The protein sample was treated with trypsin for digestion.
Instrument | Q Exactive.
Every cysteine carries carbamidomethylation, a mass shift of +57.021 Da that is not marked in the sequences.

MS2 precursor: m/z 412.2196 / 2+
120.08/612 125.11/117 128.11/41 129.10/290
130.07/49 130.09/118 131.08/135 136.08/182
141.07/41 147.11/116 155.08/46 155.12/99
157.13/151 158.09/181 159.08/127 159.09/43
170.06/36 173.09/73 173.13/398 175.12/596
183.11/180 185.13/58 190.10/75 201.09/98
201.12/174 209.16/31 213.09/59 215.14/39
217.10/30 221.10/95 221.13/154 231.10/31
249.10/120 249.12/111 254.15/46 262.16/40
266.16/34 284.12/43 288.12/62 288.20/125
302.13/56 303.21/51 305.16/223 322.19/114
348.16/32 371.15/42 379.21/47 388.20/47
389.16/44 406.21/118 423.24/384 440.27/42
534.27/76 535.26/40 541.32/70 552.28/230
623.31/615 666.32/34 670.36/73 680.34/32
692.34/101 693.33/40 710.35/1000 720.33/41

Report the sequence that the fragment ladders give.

Neutral precursor mass: 822.425 Da, from m/z 412.2196 at charge 2+.

y series read C-terminus first; origin at water plus a proton (19.018):
y1 175.12: +156.10 = R
y2 322.19: +147.07 = F
y3 423.24: +101.05 = T
y4 552.28: +129.04 = E
y5 623.31: +71.03 = A
y6 710.35: +87.04 = S
Last y -> MH+ (whole peptide): 113.08 = L/I

The peptide matched here is LSAETFR; its mass is calculated as 822.424 Da. Telling L from I takes more than these masses.

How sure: very strong, 99%
Fragment ions: y6+ (710.35) | y5+ (623.31) | immonium F (120.08) | y1+ (175.12) | a2+ (173.13) | y3+ (423.24) | y4+ (552.28) | y2-NH3+ (305.16) | y1-NH3+ (158.09) | b2-H2O+ (183.11) | b2+ (201.12) | internal TF-CO (221.13) | internal SA-CO (131.08) | internal SA (159.08) | y3-NH3+ (406.21) | y2+ (322.19) | internal TF (249.12) | y6-H2O+ (692.34) | internal AE (201.09) | y4-H2O+ (534.27) | internal AE-CO (173.09) | internal SAE (288.12) | internal ET-H2O (213.09) | internal AET (302.13) | b3-H2O+ (254.15) | internal SAET (389.16) | internal AET-H2O (284.12) | internal SA-H2O (141.07) | internal ET (231.10)